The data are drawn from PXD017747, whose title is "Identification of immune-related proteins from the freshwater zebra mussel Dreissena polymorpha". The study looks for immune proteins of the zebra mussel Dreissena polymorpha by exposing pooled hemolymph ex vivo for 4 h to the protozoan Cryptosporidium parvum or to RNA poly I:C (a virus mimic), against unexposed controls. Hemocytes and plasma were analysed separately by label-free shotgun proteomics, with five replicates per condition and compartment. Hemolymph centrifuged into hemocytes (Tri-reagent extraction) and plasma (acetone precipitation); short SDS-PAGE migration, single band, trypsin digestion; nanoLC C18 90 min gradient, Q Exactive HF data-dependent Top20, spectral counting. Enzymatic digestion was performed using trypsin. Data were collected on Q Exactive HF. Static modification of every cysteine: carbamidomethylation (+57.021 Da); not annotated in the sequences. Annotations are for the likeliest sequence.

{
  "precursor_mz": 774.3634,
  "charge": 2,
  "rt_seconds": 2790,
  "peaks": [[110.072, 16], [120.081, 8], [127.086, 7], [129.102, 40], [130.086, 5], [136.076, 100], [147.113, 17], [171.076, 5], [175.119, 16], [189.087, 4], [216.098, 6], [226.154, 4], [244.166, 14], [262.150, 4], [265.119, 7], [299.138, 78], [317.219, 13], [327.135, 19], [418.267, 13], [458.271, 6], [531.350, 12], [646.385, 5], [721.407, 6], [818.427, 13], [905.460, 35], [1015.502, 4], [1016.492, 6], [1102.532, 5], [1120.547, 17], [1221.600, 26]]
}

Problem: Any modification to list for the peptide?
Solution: No.

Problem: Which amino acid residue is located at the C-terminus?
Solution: Residue: lysine (K).

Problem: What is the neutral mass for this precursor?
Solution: 1546.712 Da, from (m/z − 1.00728) × 2.

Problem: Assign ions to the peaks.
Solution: 147.113 y1; 317.219 y3; 418.267 y4; 531.350 y5; 646.385 y6; 818.427 y8; 905.460 y9; 1120.547 y11; 1221.600 y12; 327.135 b2; 129.102 y1-H2O; 130.086 y1-NH3; 1015.502 y10-H2O; 1016.492 y10-NH3; 1102.532 y11-H2O; 299.138 a2; 171.076 internal TS-H2O; 189.087 internal TS; 216.098 internal SQ; 265.119 internal YT; 136.076 immonium Y

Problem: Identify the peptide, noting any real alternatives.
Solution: YYTSQSGDDLTGLK, 99%